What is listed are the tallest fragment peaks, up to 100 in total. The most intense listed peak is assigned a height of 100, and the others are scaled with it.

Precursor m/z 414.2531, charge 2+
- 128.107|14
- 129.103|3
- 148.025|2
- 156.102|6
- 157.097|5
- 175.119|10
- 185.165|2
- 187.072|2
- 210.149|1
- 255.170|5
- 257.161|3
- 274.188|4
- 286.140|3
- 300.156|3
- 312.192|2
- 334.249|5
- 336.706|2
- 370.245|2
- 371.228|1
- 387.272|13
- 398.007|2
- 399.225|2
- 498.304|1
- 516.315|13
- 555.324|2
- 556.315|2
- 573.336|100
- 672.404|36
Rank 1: (ac)-LVGEIVR - uncertain; or (ac)-IVGEIVR - uncertain
The sequence fits with Ile and with Leu.
Observed mass: 826.492 Da
Assigned peaks under the best match: 175.12 y1 | 274.19 y2 | 387.27 y3 | 516.32 y4 | 573.34 y5 | 672.40 y6 | 336.71 y6++ | 156.10 b1 | 255.17 b2 | 312.19 b3 | 257.16 y2-NH3 | 370.25 y3-NH3 | 498.30 y4-H2O | 555.32 y5-H2O | 128.11 a1 | 129.10 int. VG-CO | 157.10 int. VG | 187.07 int. GE | 286.14 int. VGE | 300.16 int. GEI | 399.23 int. VGEI

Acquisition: The sample was prepared from Homo sapiens. The peptides result from digestion with trypsin. Peptides were fragmented with HCD.